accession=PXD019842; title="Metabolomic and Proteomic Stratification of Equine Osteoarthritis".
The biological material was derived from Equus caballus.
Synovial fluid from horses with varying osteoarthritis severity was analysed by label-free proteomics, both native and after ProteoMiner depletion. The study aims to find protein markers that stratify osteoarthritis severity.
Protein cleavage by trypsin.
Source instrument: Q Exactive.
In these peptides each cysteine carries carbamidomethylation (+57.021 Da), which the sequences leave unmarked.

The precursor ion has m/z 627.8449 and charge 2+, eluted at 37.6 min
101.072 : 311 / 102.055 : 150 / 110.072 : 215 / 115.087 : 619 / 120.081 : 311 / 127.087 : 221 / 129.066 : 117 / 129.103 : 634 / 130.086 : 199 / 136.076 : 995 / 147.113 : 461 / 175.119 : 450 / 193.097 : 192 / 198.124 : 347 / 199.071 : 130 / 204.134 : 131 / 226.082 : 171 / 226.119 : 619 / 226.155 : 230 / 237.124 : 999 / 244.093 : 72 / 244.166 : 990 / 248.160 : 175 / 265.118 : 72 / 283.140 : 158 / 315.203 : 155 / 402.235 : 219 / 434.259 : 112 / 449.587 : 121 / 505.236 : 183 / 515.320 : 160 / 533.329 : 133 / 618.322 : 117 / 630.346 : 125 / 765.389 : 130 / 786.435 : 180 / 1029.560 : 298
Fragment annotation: 147.113 [y1 +K], 244.166 [y2 +P], 315.203 [y3 +A], 402.235 [y4 +S], 515.320 [y5 +I], 630.346 [y6 +D], 786.435 [y8 +GV], 1029.560 [y11 +GSV], 226.119 [b2 +PQ], 283.140 [b3 +G], 129.103 [y1-H2O], 130.086 [y1-NH3], 226.155 [y2-H2O], 198.124 [a2], 101.072 [Imm-Q]
Putative peptide: PQGSVGVDISAPK (prob. 90%)
Modifications: none | Calculated monoisotopic mass: 1253.6616 Da | Matched intensity: 47% | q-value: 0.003 | Measured neutral mass: 1253.675 Da | Stretches of unproven order: P1-Q2, S4-V5, G6-V7